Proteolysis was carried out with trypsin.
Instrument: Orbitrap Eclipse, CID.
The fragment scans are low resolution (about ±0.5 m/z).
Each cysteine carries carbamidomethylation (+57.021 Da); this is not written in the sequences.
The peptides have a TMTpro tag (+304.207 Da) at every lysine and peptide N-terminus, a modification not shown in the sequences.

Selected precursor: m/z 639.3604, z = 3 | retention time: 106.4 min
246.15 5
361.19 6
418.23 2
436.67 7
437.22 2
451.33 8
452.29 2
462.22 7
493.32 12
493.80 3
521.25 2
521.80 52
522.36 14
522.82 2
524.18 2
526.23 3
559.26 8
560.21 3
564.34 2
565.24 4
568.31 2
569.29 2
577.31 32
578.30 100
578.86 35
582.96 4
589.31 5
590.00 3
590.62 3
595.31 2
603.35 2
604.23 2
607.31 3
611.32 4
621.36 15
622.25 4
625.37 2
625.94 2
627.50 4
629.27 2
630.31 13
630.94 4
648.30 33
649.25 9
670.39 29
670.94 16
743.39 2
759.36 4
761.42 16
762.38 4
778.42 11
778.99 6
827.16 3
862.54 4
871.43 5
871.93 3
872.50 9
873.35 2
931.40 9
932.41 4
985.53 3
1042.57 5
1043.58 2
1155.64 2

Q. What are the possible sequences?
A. LPDELIGLLADTDAR (0.99)

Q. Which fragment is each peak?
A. y2 at 246.15, y3 at 361.19, b1 at 418.23, y4 at 462.22, b6++ at 493.32, b7++ at 521.80, y5-H2O at 559.26, y5 at 577.31, b8++ at 578.30, b3 or y6-H2O at 630.31, y6 at 648.30, y6 M+1 at 649.25, b10++ at 670.39, y7-H2O at 743.39, b4 at 759.36, y7 at 761.42, y7 M+1 at 762.38, b12++ at 778.42, b14++ at 871.43, b5 at 872.50, b5 M+1 at 873.35, y9 at 931.40, y9 M+1 at 932.41, b6 at 985.53, b7 at 1042.57, b7 M+1 at 1043.58, b8 at 1155.64

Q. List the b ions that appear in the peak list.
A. b1, b4, b5, b6, b7, b8, b10, b12 and b14.

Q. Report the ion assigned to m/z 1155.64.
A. m/z 1155.64 is due to b8, that is, the first 8 residues (LPDELIGL), charge 1+.